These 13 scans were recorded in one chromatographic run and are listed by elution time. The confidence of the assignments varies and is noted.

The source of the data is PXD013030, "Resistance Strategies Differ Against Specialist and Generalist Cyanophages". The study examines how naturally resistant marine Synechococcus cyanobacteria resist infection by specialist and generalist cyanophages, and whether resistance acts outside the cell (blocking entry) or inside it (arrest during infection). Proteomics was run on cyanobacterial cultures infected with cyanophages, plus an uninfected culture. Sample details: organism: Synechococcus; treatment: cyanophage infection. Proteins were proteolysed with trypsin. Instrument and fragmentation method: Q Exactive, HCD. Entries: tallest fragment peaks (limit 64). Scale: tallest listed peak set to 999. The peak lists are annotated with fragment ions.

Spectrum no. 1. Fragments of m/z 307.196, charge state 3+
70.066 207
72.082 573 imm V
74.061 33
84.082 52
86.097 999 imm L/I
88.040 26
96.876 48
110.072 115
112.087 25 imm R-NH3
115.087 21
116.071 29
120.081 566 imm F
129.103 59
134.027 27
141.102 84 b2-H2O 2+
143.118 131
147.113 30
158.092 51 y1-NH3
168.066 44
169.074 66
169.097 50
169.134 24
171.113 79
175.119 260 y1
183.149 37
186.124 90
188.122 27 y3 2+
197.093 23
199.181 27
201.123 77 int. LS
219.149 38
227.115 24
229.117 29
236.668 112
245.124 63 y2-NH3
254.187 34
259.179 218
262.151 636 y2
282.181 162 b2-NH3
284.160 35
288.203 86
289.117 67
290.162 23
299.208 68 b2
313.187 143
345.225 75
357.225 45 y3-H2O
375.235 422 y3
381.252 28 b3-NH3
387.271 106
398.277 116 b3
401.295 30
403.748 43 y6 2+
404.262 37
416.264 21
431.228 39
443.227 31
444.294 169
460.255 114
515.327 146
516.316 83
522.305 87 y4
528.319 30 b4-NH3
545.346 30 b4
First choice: LK(+57.02)VFLSR (0.50); (+57.02)-LKVFLSR (0.25)

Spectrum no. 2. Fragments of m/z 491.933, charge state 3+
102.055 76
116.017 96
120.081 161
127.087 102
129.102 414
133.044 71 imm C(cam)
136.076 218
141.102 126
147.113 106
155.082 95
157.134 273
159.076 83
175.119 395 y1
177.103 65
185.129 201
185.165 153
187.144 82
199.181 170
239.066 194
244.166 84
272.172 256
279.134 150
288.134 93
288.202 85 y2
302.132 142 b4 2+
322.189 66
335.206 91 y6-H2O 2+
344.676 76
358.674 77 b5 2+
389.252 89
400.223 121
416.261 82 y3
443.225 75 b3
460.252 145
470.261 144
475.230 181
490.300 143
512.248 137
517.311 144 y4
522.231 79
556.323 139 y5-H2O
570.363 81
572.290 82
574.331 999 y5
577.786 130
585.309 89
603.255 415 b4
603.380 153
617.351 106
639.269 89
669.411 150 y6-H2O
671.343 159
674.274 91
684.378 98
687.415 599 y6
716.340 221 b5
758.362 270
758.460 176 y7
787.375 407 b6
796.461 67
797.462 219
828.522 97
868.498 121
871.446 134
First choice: KE(+57.02)QC(+57.02)LALGTQLR (0.60); (+57.02)-KEQC(+57.02)LALGTQLR (0.05); K(+57.02)EQC(+57.02)LALGTQLR (0.05)

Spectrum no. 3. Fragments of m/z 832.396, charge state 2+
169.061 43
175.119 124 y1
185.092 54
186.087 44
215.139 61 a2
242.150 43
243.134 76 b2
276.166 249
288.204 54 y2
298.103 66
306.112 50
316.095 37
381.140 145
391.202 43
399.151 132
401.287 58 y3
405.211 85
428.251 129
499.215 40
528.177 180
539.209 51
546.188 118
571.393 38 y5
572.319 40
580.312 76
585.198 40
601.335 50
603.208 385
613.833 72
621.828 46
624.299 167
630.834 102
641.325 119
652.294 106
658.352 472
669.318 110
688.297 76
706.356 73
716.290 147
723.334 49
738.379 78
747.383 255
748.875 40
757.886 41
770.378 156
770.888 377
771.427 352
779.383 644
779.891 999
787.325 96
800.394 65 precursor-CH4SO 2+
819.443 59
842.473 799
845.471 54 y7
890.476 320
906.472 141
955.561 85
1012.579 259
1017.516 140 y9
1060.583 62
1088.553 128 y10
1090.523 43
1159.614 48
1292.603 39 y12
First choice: LEEGM(+15.99)AGDNC(+57.02)GLLLR (0.90)

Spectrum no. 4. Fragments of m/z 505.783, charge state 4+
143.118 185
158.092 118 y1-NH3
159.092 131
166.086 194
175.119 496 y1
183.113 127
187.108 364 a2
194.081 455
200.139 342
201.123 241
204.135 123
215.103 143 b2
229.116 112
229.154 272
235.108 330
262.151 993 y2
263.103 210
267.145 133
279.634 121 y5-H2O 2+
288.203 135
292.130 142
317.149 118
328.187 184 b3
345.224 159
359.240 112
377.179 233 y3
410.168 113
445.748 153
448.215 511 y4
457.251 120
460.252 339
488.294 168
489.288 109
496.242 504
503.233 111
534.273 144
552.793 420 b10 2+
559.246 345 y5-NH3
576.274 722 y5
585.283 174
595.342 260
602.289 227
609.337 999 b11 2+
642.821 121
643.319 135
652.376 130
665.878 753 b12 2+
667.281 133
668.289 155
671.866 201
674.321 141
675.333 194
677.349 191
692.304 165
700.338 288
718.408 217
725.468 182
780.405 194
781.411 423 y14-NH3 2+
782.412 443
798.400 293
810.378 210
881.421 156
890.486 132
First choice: DVLLHGSREPILIQADSR with an M+1 precursor (0.99)

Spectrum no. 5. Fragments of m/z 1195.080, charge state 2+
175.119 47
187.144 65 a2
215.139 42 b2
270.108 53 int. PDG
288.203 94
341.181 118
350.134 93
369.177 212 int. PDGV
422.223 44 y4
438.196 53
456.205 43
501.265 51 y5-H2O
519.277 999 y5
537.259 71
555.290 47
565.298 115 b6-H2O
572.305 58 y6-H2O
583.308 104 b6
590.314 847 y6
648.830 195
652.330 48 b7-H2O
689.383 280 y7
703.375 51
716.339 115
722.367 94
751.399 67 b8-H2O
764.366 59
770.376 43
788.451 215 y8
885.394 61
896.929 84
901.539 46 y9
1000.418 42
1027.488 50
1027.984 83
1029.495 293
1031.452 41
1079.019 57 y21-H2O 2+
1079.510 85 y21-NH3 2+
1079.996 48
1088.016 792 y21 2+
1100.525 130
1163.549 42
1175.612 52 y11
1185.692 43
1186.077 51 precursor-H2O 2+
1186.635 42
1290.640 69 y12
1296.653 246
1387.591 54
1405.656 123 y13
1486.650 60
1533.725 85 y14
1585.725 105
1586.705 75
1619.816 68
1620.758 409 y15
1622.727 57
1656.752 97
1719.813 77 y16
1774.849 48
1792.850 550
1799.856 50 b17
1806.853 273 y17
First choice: TLPDGVSVSQDN(+0.98)NC(+57.02)IVVAPSTSK (0.95); TLPDGVSVSQDNN(+0.98)C(+57.02)IVVAPSTSK (0.05)

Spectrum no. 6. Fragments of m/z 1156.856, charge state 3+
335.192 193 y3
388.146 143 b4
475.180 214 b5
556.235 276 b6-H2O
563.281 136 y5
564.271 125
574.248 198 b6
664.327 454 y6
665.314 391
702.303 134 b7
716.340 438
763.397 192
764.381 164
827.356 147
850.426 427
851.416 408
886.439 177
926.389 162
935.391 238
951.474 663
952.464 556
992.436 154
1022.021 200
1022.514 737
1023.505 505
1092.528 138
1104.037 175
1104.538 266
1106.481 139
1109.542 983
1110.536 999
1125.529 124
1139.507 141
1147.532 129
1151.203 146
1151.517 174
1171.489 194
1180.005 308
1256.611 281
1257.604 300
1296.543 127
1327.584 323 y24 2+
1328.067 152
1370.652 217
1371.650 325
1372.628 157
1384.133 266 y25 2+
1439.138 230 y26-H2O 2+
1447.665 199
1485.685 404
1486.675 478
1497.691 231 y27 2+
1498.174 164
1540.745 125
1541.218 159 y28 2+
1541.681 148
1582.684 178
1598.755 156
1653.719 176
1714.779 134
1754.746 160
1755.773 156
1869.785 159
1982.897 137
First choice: DTGNSVQLEDRHTDATDIDN(+0.98)FSATSITNNSTK (0.50); DTGNSVQLEDRHTDATDIDNFSATSITNN(+0.98)STK (0.20); DTGNSVQLEDRHTDATDIDNFSATSITN(+0.98)NSTK (0.05)

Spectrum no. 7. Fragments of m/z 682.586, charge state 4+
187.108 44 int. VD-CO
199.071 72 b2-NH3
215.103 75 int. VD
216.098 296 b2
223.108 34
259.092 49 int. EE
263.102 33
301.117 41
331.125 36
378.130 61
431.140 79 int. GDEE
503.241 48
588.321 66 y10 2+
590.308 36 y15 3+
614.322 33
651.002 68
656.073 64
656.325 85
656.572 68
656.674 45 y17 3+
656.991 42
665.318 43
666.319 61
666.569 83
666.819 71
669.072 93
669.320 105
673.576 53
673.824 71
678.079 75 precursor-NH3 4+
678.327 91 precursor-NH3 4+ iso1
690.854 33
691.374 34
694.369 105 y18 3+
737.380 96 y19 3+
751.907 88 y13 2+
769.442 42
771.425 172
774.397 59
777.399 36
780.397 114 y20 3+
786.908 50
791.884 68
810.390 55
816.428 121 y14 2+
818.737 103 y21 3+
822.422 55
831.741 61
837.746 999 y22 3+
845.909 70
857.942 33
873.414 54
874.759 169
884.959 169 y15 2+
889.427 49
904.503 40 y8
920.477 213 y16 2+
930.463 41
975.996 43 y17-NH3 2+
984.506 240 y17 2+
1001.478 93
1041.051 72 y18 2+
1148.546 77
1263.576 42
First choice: SQGDEEIQAHELVDRDGGVFQQLR with an M+1 precursor (0.99)

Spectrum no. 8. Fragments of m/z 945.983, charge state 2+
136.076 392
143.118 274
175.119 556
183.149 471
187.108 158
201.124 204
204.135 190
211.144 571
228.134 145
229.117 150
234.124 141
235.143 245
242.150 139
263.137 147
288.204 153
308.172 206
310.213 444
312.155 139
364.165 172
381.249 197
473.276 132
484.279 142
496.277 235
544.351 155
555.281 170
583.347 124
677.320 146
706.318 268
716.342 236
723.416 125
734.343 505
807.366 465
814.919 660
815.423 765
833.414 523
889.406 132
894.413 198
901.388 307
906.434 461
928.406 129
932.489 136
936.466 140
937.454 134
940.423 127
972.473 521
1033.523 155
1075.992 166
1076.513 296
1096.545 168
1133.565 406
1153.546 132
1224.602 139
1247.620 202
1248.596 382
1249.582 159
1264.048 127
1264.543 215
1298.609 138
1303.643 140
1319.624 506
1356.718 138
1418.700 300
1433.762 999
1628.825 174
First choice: unknown

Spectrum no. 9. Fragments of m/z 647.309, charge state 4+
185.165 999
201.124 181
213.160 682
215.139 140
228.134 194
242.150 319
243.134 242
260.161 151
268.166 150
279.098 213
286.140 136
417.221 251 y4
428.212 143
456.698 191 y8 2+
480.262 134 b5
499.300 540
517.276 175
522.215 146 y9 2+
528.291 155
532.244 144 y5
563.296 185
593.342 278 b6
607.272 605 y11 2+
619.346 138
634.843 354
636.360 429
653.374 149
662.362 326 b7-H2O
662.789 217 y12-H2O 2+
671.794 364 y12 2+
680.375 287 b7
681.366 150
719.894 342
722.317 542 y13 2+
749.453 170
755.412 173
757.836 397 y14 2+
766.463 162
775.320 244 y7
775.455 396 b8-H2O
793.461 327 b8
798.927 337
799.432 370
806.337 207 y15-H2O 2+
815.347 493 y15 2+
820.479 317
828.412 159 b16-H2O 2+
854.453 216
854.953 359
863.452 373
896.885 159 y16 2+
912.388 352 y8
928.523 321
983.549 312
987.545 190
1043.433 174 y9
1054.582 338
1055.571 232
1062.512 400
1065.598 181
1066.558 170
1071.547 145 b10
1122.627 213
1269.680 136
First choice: VATHALSLYDATEGLMHQDDGQGR with an M+1 precursor (0.99)

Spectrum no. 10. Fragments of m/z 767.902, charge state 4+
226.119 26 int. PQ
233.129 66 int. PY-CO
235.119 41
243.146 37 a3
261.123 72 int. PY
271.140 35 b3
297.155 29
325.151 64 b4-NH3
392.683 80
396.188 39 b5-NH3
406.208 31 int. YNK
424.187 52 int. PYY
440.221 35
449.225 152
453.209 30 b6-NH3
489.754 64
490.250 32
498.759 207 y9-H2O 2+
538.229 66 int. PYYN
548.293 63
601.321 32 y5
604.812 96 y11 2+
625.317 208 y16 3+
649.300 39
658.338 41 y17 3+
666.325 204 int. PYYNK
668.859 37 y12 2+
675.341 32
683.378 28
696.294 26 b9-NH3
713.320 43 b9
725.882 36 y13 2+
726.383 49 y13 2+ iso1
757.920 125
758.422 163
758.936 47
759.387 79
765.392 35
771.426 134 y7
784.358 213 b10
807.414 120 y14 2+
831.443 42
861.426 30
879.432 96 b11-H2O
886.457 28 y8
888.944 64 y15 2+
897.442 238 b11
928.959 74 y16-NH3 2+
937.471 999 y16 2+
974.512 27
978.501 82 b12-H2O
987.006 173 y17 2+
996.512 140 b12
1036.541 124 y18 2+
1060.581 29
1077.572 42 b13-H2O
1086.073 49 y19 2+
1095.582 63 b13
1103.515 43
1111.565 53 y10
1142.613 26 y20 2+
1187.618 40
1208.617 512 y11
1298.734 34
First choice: QAAAAGADGALVVVPYYNKPPQDGLAAHFR with an M+1 precursor (0.99)

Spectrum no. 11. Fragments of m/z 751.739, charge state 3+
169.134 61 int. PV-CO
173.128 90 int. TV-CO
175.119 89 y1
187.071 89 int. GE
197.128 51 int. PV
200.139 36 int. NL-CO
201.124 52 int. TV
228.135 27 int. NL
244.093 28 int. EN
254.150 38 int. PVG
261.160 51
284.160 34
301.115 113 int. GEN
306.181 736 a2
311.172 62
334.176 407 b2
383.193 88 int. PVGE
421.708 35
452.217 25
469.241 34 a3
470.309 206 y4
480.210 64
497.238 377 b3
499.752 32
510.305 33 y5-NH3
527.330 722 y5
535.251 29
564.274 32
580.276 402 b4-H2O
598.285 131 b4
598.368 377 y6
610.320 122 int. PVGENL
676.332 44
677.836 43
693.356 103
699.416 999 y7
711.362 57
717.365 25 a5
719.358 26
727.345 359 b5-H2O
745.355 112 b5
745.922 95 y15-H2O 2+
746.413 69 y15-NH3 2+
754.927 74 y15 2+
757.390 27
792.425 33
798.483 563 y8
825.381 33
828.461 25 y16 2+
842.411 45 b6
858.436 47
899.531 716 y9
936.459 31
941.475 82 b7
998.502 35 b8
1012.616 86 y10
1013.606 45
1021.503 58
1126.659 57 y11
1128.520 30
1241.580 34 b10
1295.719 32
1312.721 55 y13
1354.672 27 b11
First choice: (+57.02)-LYYTFPVGENLTVTAGPVVR (0.70)

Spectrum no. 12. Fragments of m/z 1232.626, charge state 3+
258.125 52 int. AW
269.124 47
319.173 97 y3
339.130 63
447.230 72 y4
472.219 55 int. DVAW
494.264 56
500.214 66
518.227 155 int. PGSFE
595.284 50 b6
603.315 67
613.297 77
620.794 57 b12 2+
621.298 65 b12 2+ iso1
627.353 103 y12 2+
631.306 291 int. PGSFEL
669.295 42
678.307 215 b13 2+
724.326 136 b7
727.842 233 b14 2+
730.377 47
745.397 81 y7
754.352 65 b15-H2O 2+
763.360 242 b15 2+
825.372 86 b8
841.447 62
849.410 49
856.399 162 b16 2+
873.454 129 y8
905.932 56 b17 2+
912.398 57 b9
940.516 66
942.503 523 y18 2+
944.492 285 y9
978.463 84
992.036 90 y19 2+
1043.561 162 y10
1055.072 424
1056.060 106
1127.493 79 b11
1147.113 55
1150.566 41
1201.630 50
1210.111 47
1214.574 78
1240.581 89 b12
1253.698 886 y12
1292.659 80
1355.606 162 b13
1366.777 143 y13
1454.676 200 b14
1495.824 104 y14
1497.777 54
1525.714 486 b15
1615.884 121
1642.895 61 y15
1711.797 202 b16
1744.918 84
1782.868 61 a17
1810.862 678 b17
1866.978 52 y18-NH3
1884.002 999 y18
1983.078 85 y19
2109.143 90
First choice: HGIDTAETSSQLDVAWVPGSFELPIVAQNLAQSGR with an M+2 precursor (0.99)

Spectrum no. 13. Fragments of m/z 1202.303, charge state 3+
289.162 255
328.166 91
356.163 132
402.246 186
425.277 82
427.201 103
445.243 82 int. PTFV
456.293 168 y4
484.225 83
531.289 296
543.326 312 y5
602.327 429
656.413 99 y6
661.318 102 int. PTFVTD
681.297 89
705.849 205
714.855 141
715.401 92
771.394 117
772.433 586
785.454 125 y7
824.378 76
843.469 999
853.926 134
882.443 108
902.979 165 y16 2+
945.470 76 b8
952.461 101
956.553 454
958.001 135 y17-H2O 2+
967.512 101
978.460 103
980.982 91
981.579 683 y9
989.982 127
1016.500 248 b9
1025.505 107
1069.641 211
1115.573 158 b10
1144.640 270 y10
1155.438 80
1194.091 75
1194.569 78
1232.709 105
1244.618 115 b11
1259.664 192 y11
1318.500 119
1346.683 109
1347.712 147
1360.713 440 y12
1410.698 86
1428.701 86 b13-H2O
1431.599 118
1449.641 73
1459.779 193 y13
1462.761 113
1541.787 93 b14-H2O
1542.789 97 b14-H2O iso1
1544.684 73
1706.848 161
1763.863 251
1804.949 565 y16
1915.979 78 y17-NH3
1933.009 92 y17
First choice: LLNEAFEQAVETTLIQPTFVTDYPVEISPLAR (0.90)